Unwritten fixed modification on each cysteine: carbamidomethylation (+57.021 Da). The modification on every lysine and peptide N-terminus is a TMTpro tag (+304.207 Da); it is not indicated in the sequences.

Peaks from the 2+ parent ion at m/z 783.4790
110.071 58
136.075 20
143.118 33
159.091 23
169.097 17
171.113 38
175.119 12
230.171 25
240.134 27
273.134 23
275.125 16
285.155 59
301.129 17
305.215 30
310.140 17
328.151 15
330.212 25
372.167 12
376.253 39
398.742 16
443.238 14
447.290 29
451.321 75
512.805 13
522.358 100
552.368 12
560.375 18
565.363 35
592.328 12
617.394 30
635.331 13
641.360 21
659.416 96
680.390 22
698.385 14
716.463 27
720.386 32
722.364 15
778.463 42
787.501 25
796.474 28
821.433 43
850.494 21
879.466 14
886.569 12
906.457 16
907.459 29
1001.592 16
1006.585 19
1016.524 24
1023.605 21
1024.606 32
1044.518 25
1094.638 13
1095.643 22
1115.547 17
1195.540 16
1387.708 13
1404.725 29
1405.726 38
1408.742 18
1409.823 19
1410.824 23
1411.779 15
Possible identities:
* AALGVAVDGGK	99%
Chemical formula: C57[13C]14H122N14[15N]4O20; Monoisotopic mass: 1564.9434 Da; Backbone bonds with an ion: 9 of 10; Source protein: Phosphoribosylformylglycinamidine synthase (PFAS, O15067); Position in protein: 793-803; Organism: Homo sapiens; Neutral mass: 1564.943 Da; Residues whose order the peaks leave open: none
Identified fragments:
whole tag: 305.215
b1: 376.253
b2: 447.290
y1: 451.321
b3: 560.375
y3: 565.363
b4: 617.394
y4: 680.390
b5: 716.463
b6: 787.501
y6: 850.494
b7: 886.569
b8: 1001.592
y8: 1006.585

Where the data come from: The sample material stems from Homo sapiens. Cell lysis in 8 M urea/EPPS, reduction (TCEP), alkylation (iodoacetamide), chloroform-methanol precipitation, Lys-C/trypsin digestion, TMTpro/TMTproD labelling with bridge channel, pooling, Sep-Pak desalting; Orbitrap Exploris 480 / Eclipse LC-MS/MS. Recorded for this sample: material: cells. The proteins had been digested by trypsin. Note that fragmentation was by HCD.